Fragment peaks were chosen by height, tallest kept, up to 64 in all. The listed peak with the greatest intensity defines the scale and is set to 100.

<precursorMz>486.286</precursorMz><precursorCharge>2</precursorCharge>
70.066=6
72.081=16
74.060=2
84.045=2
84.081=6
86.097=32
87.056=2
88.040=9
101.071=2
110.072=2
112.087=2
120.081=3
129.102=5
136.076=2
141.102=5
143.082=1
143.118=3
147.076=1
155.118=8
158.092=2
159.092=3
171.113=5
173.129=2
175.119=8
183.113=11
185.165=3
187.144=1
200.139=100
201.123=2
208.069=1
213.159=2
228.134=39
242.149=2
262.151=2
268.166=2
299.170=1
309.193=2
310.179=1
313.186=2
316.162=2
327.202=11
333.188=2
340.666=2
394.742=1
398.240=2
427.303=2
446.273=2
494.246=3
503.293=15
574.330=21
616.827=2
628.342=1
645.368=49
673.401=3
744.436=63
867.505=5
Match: NIVAAGLASR
Assignment confidence: confident
PTMs: none | Molecular formula: C41H74N14O13 | Monoisotopic mass: 970.5560 Da | Explained intensity: 81% | Backbone bonds with an ion: 8 of 9 | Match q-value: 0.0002 | Measured neutral mass: 970.557 Da
Marked peaks: 175.119 (y1) | 262.151 (y2) | 333.188 (y3) | 446.273 (y4) | 503.293 (y5) | 574.330 (y6) | 645.368 (y7) | 744.436 (y8) | 228.134 (b2) | 327.202 (b3) | 398.240 (b4) | 158.092 (y1-17) | 316.162 (y3-17) | 628.342 (y7-17) | 309.193 (b3-18) | 310.179 (b3-17) | 87.056 (a1) | 200.139 (a2) | 143.082 (internal-AA) | 143.118 (internal-VA-28) | 171.113 (internal-VA) | 185.165 (internal-IV-28) | 213.159 (internal-IV) | 242.149 (internal-VAA) | 299.170 (internal-VAAG) | 313.186 (internal-AAGL) | 72.081 (imm(V)) | 86.097 (imm(L/I)) | 112.087 (imm(R-17))

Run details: Organism of origin: Burkholderia sp. H5.7(2011). Conditions of this sample: strain: SRS-46; genome: SAMN08567954; material: cells; treatment: uranyl nitrate; dose: 1000 µM uranium; time: 1 day; medium: 4 M medium with 0.04% yeast extract. Proteolysis was carried out with trypsin. Source instrument: Q Exactive.